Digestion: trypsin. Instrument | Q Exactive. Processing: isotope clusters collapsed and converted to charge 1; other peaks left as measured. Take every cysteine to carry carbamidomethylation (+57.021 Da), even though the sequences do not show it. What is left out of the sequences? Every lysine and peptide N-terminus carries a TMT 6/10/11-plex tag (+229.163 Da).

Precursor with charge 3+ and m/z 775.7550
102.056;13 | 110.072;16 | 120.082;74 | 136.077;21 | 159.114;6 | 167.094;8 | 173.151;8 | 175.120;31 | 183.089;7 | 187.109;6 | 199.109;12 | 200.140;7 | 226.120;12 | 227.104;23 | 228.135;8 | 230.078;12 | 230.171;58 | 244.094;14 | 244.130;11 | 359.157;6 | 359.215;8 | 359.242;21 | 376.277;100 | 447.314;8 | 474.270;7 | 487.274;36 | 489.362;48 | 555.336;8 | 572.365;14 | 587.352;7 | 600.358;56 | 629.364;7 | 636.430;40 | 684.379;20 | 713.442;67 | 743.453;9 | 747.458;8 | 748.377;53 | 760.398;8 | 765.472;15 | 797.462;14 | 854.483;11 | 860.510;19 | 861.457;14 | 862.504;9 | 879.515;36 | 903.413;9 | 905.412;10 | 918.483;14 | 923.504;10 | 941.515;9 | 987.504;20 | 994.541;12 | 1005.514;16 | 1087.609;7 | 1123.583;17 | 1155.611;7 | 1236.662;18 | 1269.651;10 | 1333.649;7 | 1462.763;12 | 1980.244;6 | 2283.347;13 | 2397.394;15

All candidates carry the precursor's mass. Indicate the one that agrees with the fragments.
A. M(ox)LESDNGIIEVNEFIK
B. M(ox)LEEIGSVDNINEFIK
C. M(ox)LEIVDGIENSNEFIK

B, i.e. M(ox)LEEIGSVDNINEFIK.

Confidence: 99%
Identified fragments:
immonium E	102.056
immonium F	120.082
int(GSV-H2O)	226.120
intact tag	230.171
int(GSV)	244.130
int(GSVD)	359.157
y_1	376.277
y_2	489.362
b_3-CH4SO	555.336
y_3	636.430
b_4-CH4SO	684.379
y_4-H2O	747.458
b_4	748.377
y_4	765.472
b_5-CH4SO	797.462
b_6-CH4SO	854.483
b_5	861.457
y_5	879.515
b_6	918.483
b_7-CH4SO	941.515
b_7-H2O	987.504
b_7	1005.514
b_9-CH4SO	1155.611
b_10-CH4SO	1269.651
b_10	1333.649